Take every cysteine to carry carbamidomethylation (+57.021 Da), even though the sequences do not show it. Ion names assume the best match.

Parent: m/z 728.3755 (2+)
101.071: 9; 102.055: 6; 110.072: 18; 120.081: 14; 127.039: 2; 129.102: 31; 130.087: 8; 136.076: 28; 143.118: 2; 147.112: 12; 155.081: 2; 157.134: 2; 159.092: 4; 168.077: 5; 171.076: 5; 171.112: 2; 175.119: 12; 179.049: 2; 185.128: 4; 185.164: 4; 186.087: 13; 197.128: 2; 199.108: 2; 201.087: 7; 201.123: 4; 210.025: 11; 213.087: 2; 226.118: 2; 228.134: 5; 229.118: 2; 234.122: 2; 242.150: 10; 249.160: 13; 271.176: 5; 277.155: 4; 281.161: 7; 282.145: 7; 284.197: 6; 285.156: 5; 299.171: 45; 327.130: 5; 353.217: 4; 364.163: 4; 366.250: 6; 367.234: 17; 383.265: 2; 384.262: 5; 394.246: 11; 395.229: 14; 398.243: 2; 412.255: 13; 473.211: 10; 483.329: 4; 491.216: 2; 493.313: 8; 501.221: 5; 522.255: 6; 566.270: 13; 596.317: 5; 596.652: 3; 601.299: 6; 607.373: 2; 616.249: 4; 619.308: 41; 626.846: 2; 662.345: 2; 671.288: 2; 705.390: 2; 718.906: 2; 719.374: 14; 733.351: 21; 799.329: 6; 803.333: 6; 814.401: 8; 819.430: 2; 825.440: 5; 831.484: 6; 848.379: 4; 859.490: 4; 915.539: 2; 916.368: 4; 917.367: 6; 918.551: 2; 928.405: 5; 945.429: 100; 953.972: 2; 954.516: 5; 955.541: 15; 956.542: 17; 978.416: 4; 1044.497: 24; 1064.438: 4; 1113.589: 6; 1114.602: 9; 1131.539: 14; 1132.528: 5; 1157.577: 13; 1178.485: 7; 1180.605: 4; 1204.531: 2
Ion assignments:
* 147.112 = y1
* 522.255 = y4
* 619.308 = y5
* 733.351 = y6
* 848.379 = y7
* 945.429 = y8
* 1044.497 = y9
* 1157.577 = y10
* 186.087 = b2
* 299.171 = b3
* 412.255 = b4
* 129.102 = y1-H2O
* 130.087 = y1-NH3
* 601.299 = y5-H2O
* 928.405 = y8-NH3
* 168.077 = b2-H2O
* 281.161 = b3-H2O
* 282.145 = b3-NH3
* 394.246 = b4-H2O
* 395.229 = b4-NH3
* 493.313 = b5-H2O
* 705.390 = b7-H2O
* 819.430 = b8-H2O
* 101.071 = a1
* 271.176 = a3
* 384.262 = a4
* 719.374 = precursor-H2O^2
* 143.118 = internal GL-CO
* 171.112 = internal GL
* 197.128 = internal VP
* 213.087 = internal PD
* 284.197 = internal GLI
* 327.130 = internal PDN
* 383.265 = internal GLIV
* 136.076 = Imm-Y
Suggested sequence: QGLIVPDNPPYDK
Reliability: confident, 99%
Mods: none | Elemental formula: C66H102N16O21 | Theoretical neutral mass: 1454.7405 Da | Error: -2.8 ppm | Protein match: Ubiquitin-conjugating enzyme E2 L3 (UBE2L3, P68036) | Measured neutral mass: 1454.736 Da | Order not shown by the fragments: Q1-G2, P10-D12

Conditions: organism=Homo sapiens. Fragmentation: HCD.